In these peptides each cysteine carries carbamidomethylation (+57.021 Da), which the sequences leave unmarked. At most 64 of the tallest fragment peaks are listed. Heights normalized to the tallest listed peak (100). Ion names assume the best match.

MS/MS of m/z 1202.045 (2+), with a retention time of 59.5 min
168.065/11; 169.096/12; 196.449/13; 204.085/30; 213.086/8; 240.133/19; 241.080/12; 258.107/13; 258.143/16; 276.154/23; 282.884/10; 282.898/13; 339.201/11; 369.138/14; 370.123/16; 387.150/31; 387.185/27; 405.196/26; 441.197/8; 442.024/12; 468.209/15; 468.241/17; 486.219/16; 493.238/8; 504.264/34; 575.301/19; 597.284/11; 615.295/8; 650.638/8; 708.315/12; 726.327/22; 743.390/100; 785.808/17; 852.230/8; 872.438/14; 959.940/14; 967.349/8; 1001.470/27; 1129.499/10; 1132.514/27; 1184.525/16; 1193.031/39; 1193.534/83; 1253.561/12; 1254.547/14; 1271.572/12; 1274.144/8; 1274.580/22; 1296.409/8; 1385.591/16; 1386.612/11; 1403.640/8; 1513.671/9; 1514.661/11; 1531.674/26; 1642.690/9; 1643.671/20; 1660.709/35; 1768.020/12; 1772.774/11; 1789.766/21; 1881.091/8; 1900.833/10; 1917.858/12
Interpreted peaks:
- 743.39: y7
- 1193.53: p-NH3++
- 1193.03: p-H2O++
- 1660.71: b14
- 504.26: y4
- 387.15: b3
- 1001.47: y9
- 387.19: y3-H2O
- 1132.51: y10
- 405.20: y3
- 1531.67: b13
- 276.15: y2
- 1274.58: y12
- 726.33: b6-NH3
- 1789.77: y16
- 1643.67: b14-NH3
- 240.13: int(PAA)
- 575.30: y5
- 468.24: int(PAAVE)
- 486.22: b4
- 370.12: b3-NH3
- 258.14: y2-H2O
- 1385.59: b12-NH3
- 468.21: b4-H2O
- 1254.55: b11-NH3
- 872.44: y8
- 369.14: b3-H2O
- 258.11: b2
- 169.10: int(PA)
- 1271.57: b11
- 1253.56: b11-H2O
- 1917.86: y17
- 241.08: b2-NH3
- 597.28: b5-NH3
- 339.20: int(PAAV)
- 1900.83: y17-NH3
- 1129.50: b9
- 1642.69: b14-H2O
Matches:
1. QEEVKEEEQAAMEEPAAVEEK 98%
Modifications: none; Formula: C99H159N25O42S; Calculated monoisotopic mass: 2402.0795 Da; Intensity explained: 75%; Bonds covered: 13 of 20; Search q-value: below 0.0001; Protein match: Keratin, type II cytoskeletal 8-like (LOC115583920, A0A671XHD7); Position in protein: 578-598; Order not shown by the fragments: Q1-E2, E6-Q9, P15-A16, E20-K21

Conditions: This sample is of Sparus aurata origin. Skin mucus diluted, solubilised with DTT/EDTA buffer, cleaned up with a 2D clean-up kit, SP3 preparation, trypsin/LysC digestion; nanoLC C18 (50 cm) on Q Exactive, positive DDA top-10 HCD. Recorded for this sample: material: skin mucus; treatment: hypoxia. Protein digestion was performed with trypsin. Spectra were acquired on Q Exactive.